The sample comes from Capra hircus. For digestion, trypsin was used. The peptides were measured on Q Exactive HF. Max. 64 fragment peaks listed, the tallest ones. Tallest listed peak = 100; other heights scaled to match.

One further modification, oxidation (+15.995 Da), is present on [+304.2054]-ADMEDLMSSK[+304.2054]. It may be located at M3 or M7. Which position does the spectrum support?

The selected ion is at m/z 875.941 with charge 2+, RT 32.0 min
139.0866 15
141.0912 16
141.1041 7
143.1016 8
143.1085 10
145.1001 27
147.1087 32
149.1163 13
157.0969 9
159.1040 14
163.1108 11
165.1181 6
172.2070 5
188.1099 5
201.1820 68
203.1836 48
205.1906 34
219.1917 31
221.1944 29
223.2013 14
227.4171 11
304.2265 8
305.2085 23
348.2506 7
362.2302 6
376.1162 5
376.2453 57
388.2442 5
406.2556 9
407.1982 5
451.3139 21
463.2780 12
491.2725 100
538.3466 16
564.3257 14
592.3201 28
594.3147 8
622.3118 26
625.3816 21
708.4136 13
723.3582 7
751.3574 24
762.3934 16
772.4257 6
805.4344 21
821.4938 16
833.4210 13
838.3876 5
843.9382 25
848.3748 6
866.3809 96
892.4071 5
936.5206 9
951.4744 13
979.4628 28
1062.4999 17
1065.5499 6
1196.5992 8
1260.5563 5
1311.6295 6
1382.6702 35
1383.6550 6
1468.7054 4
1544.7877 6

So it is M7: [+304.2054]-ADMEDLM[+15.9949]SSK[+304.2054]. Take b3 at 622.3118, b5 at 866.3809 and b6 at 979.4628: this evidence fits M7 and not M3.

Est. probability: 99%
Fragment matches: intact tag = 305.21, a1 = 348.25, internal-DME = 376.12, b1 = 376.25, y1 = 451.31, a2 = 463.28, b2 = 491.27, y2 = 538.35, a3 = 594.31, b3 = 622.31, y3 = 625.38, y4-CH4SO = 708.41, a4 = 723.36, b4 = 751.36, y5-CH4SO = 821.49, a5 = 838.39, precursor-CH4SO++ = 843.94, b5-H2O = 848.37, b5 = 866.38, y6-CH4SO = 936.52, a6 = 951.47, b6 = 979.46, b7-CH4SO = 1062.50, y8-CH4SO = 1196.60, y9-CH4SO = 1311.63